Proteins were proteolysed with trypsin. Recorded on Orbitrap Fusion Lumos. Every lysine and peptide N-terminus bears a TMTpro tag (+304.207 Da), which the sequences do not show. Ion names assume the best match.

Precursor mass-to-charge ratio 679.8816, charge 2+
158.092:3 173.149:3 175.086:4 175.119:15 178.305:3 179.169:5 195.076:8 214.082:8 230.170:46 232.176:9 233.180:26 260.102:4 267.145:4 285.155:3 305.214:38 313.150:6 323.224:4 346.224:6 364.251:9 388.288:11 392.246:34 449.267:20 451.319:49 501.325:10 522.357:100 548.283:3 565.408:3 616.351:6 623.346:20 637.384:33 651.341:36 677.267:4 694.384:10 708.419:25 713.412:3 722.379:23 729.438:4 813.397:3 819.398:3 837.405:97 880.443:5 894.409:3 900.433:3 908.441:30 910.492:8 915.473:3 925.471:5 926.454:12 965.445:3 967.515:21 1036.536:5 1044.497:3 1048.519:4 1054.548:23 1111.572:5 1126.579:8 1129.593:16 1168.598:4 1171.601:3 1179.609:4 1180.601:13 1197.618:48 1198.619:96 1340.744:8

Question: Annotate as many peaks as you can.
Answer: 451.319 -> y1 | 522.357 -> y2 | 637.384 -> y3 | 910.492 -> y5 | 967.515 -> y6 | 392.246 -> b1 | 449.267 -> b2 | 722.379 -> b4 | 837.405 -> b5 | 908.441 -> b6 | 819.398 -> b5-H2O | 364.251 -> a1 | 694.384 -> a4 | 880.443 -> a6 | 305.214 -> whole tag

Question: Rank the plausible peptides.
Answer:
1. SGWSDAK (prob. 98%)

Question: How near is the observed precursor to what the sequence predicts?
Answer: The computed m/z is 679.8816; the error is therefore 0.0 ppm.

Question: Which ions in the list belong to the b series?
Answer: b1, b2, b4, b5 and b6.